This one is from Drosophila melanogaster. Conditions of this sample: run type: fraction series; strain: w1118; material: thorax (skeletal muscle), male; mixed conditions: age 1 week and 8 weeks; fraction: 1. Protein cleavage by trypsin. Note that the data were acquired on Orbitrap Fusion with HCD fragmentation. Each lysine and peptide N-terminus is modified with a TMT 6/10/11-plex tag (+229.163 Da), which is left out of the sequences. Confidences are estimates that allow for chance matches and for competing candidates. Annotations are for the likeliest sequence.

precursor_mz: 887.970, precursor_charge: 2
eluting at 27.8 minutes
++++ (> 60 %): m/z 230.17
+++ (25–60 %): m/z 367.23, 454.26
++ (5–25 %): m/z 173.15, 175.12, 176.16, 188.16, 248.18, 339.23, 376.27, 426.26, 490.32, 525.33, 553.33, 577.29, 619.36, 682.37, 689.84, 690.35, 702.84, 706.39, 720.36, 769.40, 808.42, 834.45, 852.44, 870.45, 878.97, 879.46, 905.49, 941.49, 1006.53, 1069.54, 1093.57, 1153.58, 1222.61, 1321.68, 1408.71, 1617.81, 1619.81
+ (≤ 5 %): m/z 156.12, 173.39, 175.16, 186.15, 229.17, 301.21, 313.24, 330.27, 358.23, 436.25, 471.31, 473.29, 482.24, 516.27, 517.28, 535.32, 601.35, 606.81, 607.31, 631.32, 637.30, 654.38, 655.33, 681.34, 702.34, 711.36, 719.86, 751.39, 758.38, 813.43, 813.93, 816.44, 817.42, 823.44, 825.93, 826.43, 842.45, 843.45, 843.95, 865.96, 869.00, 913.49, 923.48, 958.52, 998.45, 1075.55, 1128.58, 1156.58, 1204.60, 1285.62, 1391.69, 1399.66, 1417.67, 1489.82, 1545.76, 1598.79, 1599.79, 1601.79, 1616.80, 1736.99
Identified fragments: y1 +K (376.27) | y2 +N (490.32) | y3 +E (619.36) | y4 +S (706.39) | y5 +Q (834.45) | y6 +A (905.49) | y7 +T (1006.53) | y8 +S (1093.57) | y9 +E (1222.61) | y10 +V (1321.68) | y11 +S (1408.71) | b1 +H (367.23) | b2 +S (454.26) | b3 +V (553.33) | b4 +E (682.37) | b5 +S (769.40) | b6 +T (870.45) | b7 +A (941.49) | b8 +Q (1069.54) | b9 +S (1156.58) | b10 +E (1285.62) | b11 +N (1399.66) | y2-17 (473.29) | y3-18 (601.35) | y5-18 (816.44) | y5-17 (817.42) | y8-18 (1075.55) | y9-18 (1204.60) | y11-17 (1391.69) | b2-18 (436.25) | b3-18 (535.32) | b5-18 (751.39) | b6-18 (852.44) | b7-18 (923.48) | a1 (339.23) | a2 (426.26) | a3 (525.33) | a4 (654.38) | a6 (842.45) | a7 (913.49) | a9 (1128.58) | p-18(2+) (878.97) | p-17(2+) (879.46) | tag ion (230.17)
Best hit: HSVESTAQSENK
Confidence in the match: near certain
Monoisotopic mass: 1773.9263 Da
Intensity explained: 65%
Source protein: V-type proton ATPase catalytic subunit A isoform 2 (Vha68-2, Q27331)
Organism: Drosophila melanogaster
Observed mass: 1773.925 Da
Residues whose order the peaks leave open: none